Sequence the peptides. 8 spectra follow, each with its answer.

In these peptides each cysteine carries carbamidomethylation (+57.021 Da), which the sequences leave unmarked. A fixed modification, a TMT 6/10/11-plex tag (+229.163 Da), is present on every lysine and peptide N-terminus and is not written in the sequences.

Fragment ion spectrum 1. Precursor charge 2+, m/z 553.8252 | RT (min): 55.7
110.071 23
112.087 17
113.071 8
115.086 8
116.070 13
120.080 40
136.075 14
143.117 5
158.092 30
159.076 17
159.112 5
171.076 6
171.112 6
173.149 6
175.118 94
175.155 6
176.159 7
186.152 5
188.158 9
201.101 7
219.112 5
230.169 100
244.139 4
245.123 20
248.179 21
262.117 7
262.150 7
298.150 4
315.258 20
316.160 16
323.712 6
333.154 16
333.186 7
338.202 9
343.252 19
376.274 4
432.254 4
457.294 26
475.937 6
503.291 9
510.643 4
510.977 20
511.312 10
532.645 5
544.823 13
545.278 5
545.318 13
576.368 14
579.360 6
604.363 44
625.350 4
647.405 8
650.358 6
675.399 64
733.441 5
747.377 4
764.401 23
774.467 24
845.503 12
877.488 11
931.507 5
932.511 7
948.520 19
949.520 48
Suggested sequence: LNFAVASR (99%)
Modified residues: only the fixed ones; Intensity explained: 69%; Cleavages seen: 7 of 7
Ions assigned:
110.071 23 ?
112.087 17 imm R-NH3
113.071 8 ?
115.086 8 ?
116.070 13 ?
120.080 40 imm F
136.075 14 ?
143.117 5 internal-AV-CO
158.092 30 y1-NH3
159.076 17 internal-AS
159.112 5 ?
171.076 6 ?
171.112 6 internal-AV
173.149 6 ?
175.118 94 y1
175.155 6 ?
176.159 7 ?
186.152 5 ?
188.158 9 ?
201.101 7 ?
219.112 5 internal-FA
230.169 100 tag ion
244.139 4 y2-H2O
245.123 20 y2-NH3
248.179 21 ?
262.117 7 internal-NF
262.150 7 y2
298.150 4 ?
315.258 20 a1
316.160 16 y3-NH3
323.712 6 ?
333.154 16 internal-NFA
333.186 7 y3
338.202 9 ?
343.252 19 b1
376.274 4 ?
432.254 4 y4
457.294 26 b2
475.937 6 ?
503.291 9 y5
510.643 4 ?
510.977 20 ?
511.312 10 ?
532.645 5 ?
544.823 13 precursor-H2O++
545.278 5 ?
545.318 13 precursor-NH3++
576.368 14 a3
579.360 6 ?
604.363 44 b3
625.350 4 ?
647.405 8 a4
650.358 6 y6
675.399 64 b4
733.441 5 ?
747.377 4 y7-NH3
764.401 23 y7
774.467 24 b5
845.503 12 b6
877.488 11 ?
931.507 5 ?
932.511 7 ?
948.520 19 ?
949.520 48 ?

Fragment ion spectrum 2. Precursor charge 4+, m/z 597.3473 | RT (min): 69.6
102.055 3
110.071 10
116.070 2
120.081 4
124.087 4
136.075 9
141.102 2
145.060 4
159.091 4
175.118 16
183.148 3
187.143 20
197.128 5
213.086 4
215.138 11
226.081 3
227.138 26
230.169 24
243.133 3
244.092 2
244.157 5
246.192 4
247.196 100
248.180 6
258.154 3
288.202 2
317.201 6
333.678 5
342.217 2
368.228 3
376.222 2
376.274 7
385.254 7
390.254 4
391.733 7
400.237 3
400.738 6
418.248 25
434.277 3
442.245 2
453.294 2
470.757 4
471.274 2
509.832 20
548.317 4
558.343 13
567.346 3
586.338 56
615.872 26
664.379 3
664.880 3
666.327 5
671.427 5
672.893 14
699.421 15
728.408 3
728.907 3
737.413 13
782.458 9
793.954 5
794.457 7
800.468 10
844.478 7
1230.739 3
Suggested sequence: STPAITLENPDIKYPLR (99%)
Modified residues: only the fixed ones; Intensity explained: 63%; Cleavages seen: 15 of 16
Ions assigned:
102.055 3 imm E
110.071 10 ?
116.070 2 ?
120.081 4 ?
124.087 4 ?
136.075 9 imm Y
141.102 2 ?
145.060 4 ?
159.091 4 ?
175.118 16 y1
183.148 3 ?
187.143 20 internal-IT-CO
197.128 5 internal-IT-H2O
213.086 4 internal-PD
215.138 11 internal-IT
226.081 3 internal-EN-H2O
227.138 26 ?
230.169 24 tag ion
243.133 3 internal-LE
244.092 2 internal-EN
244.157 5 ?
246.192 4 ?
247.196 100 ?
248.180 6 ?
258.154 3 ?
288.202 2 y2
317.201 6 b1
333.678 5 ?
342.217 2 ?
368.228 3 y3-NH3
376.222 2 ?
376.274 7 ?
385.254 7 y3
390.254 4 a2
391.733 7 ?
400.237 3 b2-H2O
400.738 6 ?
418.248 25 b2
434.277 3 ?
442.245 2 ?
453.294 2 y5++
470.757 4 ?
471.274 2 ?
509.832 20 y6++
548.317 4 y4
558.343 13 y7-H2O++
567.346 3 y7++
586.338 56 b4
615.872 26 y8++
664.379 3 y9-NH3++
664.880 3 y9-NH3++ isotope
666.327 5 ?
671.427 5 a5
672.893 14 y9++
699.421 15 b5
728.408 3 y10-H2O++
728.907 3 y10-NH3++
737.413 13 y10++
782.458 9 b6-H2O
793.954 5 y11++
794.457 7 y11++ isotope
800.468 10 b6
844.478 7 y12++
1230.739 3 y8

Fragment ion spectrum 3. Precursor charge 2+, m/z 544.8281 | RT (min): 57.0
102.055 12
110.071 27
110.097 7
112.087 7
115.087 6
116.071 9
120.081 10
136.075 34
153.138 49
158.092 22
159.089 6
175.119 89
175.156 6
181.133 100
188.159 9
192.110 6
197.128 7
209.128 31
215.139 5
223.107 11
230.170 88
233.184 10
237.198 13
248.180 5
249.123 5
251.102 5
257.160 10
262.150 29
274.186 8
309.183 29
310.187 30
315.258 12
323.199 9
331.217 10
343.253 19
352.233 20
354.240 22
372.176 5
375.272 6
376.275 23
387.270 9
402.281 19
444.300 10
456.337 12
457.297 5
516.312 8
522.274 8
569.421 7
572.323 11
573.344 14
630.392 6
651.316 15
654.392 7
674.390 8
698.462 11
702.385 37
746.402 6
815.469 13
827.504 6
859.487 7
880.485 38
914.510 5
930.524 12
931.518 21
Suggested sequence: TLEEIVR (99%)
Modified residues: only the fixed ones; Intensity explained: 32%; Cleavages seen: 6 of 6
Ions assigned:
102.055 12 imm E
110.071 27 ?
110.097 7 ?
112.087 7 imm R-NH3
115.087 6 ?
116.071 9 ?
120.081 10 ?
136.075 34 ?
153.138 49 ?
158.092 22 y1-NH3
159.089 6 ?
175.119 89 y1
175.156 6 ?
181.133 100 ?
188.159 9 ?
192.110 6 ?
197.128 7 ?
209.128 31 ?
215.139 5 ?
223.107 11 ?
230.170 88 tag ion
233.184 10 ?
237.198 13 ?
248.180 5 ?
249.123 5 ?
251.102 5 ?
257.160 10 y2-NH3
262.150 29 ?
274.186 8 y2
309.183 29 ?
310.187 30 ?
315.258 12 ?
323.199 9 ?
331.217 10 b1
343.253 19 ?
352.233 20 ?
354.240 22 ?
372.176 5 internal-LEE
375.272 6 ?
376.275 23 ?
387.270 9 y3
402.281 19 ?
444.300 10 b2
456.337 12 ?
457.297 5 ?
516.312 8 y4
522.274 8 ?
569.421 7 ?
572.323 11 ?
573.344 14 b3
630.392 6 ?
651.316 15 ?
654.392 7 ?
674.390 8 a4
698.462 11 ?
702.385 37 b4
746.402 6 ?
815.469 13 b5
827.504 6 ?
859.487 7 ?
880.485 38 ?
914.510 5 ?
930.524 12 ?
931.518 21 ?

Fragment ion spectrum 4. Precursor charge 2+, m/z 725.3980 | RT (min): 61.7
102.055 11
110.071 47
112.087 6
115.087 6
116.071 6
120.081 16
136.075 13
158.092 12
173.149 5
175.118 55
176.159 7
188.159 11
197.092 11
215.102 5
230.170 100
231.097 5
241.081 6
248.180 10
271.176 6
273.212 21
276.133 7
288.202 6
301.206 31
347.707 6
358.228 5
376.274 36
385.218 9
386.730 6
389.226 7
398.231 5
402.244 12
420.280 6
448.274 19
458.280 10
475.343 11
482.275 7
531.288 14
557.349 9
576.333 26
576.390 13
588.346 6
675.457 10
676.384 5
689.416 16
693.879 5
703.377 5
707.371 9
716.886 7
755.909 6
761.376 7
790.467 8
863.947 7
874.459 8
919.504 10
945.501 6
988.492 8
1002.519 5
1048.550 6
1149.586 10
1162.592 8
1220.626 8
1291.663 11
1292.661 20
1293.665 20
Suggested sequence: AFQLTEENIR (99%)
Modified residues: only the fixed ones; Intensity explained: 53%; Cleavages seen: 9 of 9
Ions assigned:
102.055 11 imm E
110.071 47 ?
112.087 6 imm R-NH3
115.087 6 ?
116.071 6 ?
120.081 16 imm F
136.075 13 ?
158.092 12 y1-NH3
173.149 5 ?
175.118 55 y1
176.159 7 ?
188.159 11 ?
197.092 11 ?
215.102 5 ?
230.170 100 tag ion
231.097 5 ?
241.081 6 ?
248.180 10 ?
271.176 6 y2-NH3
273.212 21 a1
276.133 7 ?
288.202 6 y2
301.206 31 b1
347.707 6 ?
358.228 5 ?
376.274 36 ?
385.218 9 y3-NH3
386.730 6 ?
389.226 7 ?
398.231 5 ?
402.244 12 y3
420.280 6 a2
448.274 19 b2
458.280 10 ?
475.343 11 ?
482.275 7 ?
531.288 14 y4
557.349 9 ?
576.333 26 b3
576.390 13 ?
588.346 6 ?
675.457 10 ?
676.384 5 ?
689.416 16 b4
693.879 5 ?
703.377 5 ?
707.371 9 ?
716.886 7 precursor-NH3++
755.909 6 ?
761.376 7 y6
790.467 8 b5
863.947 7 ?
874.459 8 y7
919.504 10 b6
945.501 6 ?
988.492 8 ?
1002.519 5 y8
1048.550 6 b7
1149.586 10 y9
1162.592 8 b8
1220.626 8 ?
1291.663 11 ?
1292.661 20 ?
1293.665 20 ?

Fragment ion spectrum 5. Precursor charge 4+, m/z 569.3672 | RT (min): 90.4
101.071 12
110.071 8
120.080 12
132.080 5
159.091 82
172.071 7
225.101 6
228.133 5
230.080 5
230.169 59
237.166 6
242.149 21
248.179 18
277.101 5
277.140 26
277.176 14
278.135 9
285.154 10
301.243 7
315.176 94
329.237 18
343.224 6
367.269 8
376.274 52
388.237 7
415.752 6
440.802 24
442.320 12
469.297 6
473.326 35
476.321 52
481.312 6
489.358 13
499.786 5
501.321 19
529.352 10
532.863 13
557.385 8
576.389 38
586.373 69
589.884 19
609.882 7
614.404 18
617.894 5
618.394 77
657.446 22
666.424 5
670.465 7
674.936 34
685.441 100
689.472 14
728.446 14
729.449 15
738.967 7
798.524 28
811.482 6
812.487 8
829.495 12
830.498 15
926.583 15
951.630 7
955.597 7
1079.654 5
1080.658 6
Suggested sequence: VISGVLQLGNIAFKK (99%)
Modified residues: only the fixed ones; Intensity explained: 57%; Cleavages seen: 14 of 14
Ions assigned:
101.071 12 imm Q
110.071 8 ?
120.080 12 imm F
132.080 5 ?
159.091 82 ?
172.071 7 internal-GN
225.101 6 ?
228.133 5 internal-NI
230.080 5 ?
230.169 59 tag ion
237.166 6 ?
242.149 21 internal-LQ
248.179 18 ?
277.101 5 ?
277.140 26 ?
277.176 14 ?
278.135 9 ?
285.154 10 internal-LGN
301.243 7 a1
315.176 94 ?
329.237 18 b1
343.224 6 ?
367.269 8 y2++
376.274 52 y1
388.237 7 ?
415.752 6 ?
440.802 24 y3++
442.320 12 b2
469.297 6 ?
473.326 35 ?
476.321 52 y4++
481.312 6 ?
489.358 13 ?
499.786 5 ?
501.321 19 ?
529.352 10 b3
532.863 13 y5++
557.385 8 ?
576.389 38 ?
586.373 69 b4
589.884 19 y6++
609.882 7 y7-NH3++
614.404 18 ?
617.894 5 ?
618.394 77 y7++
657.446 22 a5
666.424 5 y8-NH3++
670.465 7 ?
674.936 34 y8++
685.441 100 b5
689.472 14 ?
728.446 14 ?
729.449 15 ?
738.967 7 y9++
798.524 28 b6
811.482 6 ?
812.487 8 ?
829.495 12 ?
830.498 15 ?
926.583 15 b7
951.630 7 y4
955.597 7 ?
1079.654 5 b9-NH3
1080.658 6 b9-NH3 isotope

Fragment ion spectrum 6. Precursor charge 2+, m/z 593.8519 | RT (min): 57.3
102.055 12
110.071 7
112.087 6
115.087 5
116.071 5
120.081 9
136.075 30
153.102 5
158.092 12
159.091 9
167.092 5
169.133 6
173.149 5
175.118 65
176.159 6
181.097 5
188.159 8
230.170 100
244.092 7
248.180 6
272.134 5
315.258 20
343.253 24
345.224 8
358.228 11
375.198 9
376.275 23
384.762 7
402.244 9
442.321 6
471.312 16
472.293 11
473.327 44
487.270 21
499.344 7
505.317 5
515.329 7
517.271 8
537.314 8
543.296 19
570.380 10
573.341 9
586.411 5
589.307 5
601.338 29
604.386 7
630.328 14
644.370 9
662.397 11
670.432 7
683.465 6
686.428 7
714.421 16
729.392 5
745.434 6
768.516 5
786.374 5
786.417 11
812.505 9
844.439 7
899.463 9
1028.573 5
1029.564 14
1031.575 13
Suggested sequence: IQVLEAER (99%)
Modified residues: only the fixed ones; Intensity explained: 36%; Cleavages seen: 6 of 7
Ions assigned:
102.055 12 imm E
110.071 7 ?
112.087 6 imm R-NH3
115.087 5 ?
116.071 5 ?
120.081 9 ?
136.075 30 ?
153.102 5 ?
158.092 12 y1-NH3
159.091 9 ?
167.092 5 ?
169.133 6 ?
173.149 5 ?
175.118 65 y1
176.159 6 ?
181.097 5 ?
188.159 8 ?
230.170 100 tag ion
244.092 7 ?
248.180 6 ?
272.134 5 ?
315.258 20 a1
343.253 24 b1
345.224 8 ?
358.228 11 ?
375.198 9 y3
376.275 23 ?
384.762 7 ?
402.244 9 ?
442.321 6 ?
471.312 16 b2
472.293 11 ?
473.327 44 ?
487.270 21 ?
499.344 7 ?
505.317 5 ?
515.329 7 ?
517.271 8 ?
537.314 8 ?
543.296 19 ?
570.380 10 b3
573.341 9 ?
586.411 5 ?
589.307 5 ?
601.338 29 ?
604.386 7 ?
630.328 14 ?
644.370 9 ?
662.397 11 ?
670.432 7 ?
683.465 6 b4
686.428 7 ?
714.421 16 ?
729.392 5 ?
745.434 6 ?
768.516 5 ?
786.374 5 ?
786.417 11 ?
812.505 9 b5
844.439 7 ?
899.463 9 ?
1028.573 5 ?
1029.564 14 ?
1031.575 13 ?

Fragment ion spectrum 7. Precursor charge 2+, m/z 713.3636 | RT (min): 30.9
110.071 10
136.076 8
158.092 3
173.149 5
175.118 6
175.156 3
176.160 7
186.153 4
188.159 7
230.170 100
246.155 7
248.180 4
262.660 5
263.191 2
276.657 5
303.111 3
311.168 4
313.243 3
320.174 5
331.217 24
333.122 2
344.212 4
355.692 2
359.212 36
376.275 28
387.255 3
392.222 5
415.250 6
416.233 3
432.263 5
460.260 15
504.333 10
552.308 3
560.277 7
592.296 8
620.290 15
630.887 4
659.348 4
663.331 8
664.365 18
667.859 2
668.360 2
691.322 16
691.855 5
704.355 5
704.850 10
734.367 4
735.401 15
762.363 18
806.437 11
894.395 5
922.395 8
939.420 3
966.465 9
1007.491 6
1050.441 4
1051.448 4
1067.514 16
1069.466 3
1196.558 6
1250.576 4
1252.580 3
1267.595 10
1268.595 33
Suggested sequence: ETCAACQK (99%)
Modified residues: only the fixed ones; Intensity explained: 65%; Cleavages seen: 7 of 7
Ions assigned:
110.071 10 ?
136.076 8 ?
158.092 3 ?
173.149 5 ?
175.118 6 ?
175.156 3 ?
176.160 7 ?
186.153 4 ?
188.159 7 ?
230.170 100 tag ion
246.155 7 ?
248.180 4 ?
262.660 5 ?
263.191 2 ?
276.657 5 ?
303.111 3 internal-CAA
311.168 4 ?
313.243 3 ?
320.174 5 ?
331.217 24 a1
333.122 2 internal-TCA
344.212 4 ?
355.692 2 ?
359.212 36 b1
376.275 28 y1
387.255 3 ?
392.222 5 ?
415.250 6 ?
416.233 3 ?
432.263 5 a2
460.260 15 b2
504.333 10 y2
552.308 3 ?
560.277 7 ?
592.296 8 a3
620.290 15 b3
630.887 4 ?
659.348 4 ?
663.331 8 a4
664.365 18 y3
667.859 2 ?
668.360 2 ?
691.322 16 b4
691.855 5 ?
704.355 5 precursor-H2O++
704.850 10 precursor-NH3++
734.367 4 a5
735.401 15 y4
762.363 18 b5
806.437 11 y5
894.395 5 a6
922.395 8 b6
939.420 3 ?
966.465 9 y6
1007.491 6 ?
1050.441 4 ?
1051.448 4 ?
1067.514 16 y7
1069.466 3 ?
1196.558 6 ?
1250.576 4 ?
1252.580 3 ?
1267.595 10 ?
1268.595 33 ?

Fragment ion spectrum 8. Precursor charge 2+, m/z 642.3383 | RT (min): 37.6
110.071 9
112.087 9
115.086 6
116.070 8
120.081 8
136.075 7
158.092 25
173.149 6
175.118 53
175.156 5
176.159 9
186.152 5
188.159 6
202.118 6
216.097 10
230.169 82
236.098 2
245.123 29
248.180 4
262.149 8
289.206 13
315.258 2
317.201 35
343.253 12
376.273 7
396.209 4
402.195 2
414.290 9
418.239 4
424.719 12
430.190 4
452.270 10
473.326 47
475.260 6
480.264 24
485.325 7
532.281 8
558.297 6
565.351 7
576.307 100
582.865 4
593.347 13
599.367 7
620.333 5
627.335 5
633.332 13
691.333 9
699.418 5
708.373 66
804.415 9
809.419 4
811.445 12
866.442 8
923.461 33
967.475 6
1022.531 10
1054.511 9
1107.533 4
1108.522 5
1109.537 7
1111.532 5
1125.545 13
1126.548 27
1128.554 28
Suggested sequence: SYLDTGGVSR (99%)
Modified residues: only the fixed ones; Intensity explained: 65%; Cleavages seen: 9 of 9
Ions assigned:
110.071 9 ?
112.087 9 imm R-NH3
115.086 6 ?
116.070 8 ?
120.081 8 ?
136.075 7 imm Y
158.092 25 y1-NH3
173.149 6 ?
175.118 53 y1
175.156 5 ?
176.159 9 ?
186.152 5 ?
188.159 6 ?
202.118 6 ?
216.097 10 internal-TGG
230.169 82 tag ion
236.098 2 ?
245.123 29 y2-NH3
248.180 4 ?
262.149 8 y2
289.206 13 a1
315.258 2 ?
317.201 35 b1
343.253 12 ?
376.273 7 ?
396.209 4 ?
402.195 2 ?
414.290 9 ?
418.239 4 y4
424.719 12 ?
430.190 4 ?
452.270 10 a2
473.326 47 ?
475.260 6 y5
480.264 24 b2
485.325 7 ?
532.281 8 ?
558.297 6 y6-H2O
565.351 7 a3
576.307 100 y6
582.865 4 ?
593.347 13 b3
599.367 7 ?
620.333 5 ?
627.335 5 ?
633.332 13 precursor-H2O++
691.333 9 y7
699.418 5 ?
708.373 66 b4
804.415 9 y8
809.419 4 b5
811.445 12 ?
866.442 8 b6
923.461 33 b7
967.475 6 y9
1022.531 10 b8
1054.511 9 ?
1107.533 4 ?
1108.522 5 ?
1109.537 7 ?
1111.532 5 ?
1125.545 13 ?
1126.548 27 ?
1128.554 28 ?

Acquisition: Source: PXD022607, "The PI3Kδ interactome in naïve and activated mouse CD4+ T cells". The sample was obtained from Mus musculus. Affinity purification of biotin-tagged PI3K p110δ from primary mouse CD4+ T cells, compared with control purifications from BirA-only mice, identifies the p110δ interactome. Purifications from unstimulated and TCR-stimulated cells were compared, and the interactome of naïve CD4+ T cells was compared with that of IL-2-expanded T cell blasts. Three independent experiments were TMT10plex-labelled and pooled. Recorded for this sample: material: CD4+ T cell blasts; extract: streptavidin affinity purification; mixed: p110δ-AviTag vs control pull-down, unstimulated vs TCR-stimulated. Proteins were cut into peptides with trypsin. For these measurements the instrument was Q Exactive Plus and fragmentation was done by HCD.